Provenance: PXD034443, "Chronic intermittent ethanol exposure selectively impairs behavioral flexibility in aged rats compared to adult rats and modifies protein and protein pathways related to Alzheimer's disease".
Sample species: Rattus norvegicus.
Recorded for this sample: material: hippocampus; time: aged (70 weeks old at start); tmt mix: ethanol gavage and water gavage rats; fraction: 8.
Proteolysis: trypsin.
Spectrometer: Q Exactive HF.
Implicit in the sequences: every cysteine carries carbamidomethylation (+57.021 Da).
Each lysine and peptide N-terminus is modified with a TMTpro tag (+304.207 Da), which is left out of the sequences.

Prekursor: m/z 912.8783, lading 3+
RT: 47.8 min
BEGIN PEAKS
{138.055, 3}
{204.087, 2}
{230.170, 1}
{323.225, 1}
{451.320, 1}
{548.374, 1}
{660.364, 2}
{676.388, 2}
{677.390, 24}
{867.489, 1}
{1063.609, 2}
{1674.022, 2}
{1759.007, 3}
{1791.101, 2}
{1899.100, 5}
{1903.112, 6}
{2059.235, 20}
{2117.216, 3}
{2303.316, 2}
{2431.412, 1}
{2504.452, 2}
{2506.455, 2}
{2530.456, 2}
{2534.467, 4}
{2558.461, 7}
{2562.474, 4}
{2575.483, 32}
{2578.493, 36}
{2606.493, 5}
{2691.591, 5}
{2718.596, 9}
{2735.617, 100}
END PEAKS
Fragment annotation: 677.390 b3, 1791.101 y11, 1063.609 y7, 1674.022 b10, 660.364 b3-NH3, 548.374 y2, 451.320 y1, 867.489 y5
Likeliest peptide: RTDPATPVVKPVPEAPK, carrying a sodium ion in place of a proton (+21.982 Da) at an undetermined site, possible
Observed mass: 2735.613 Da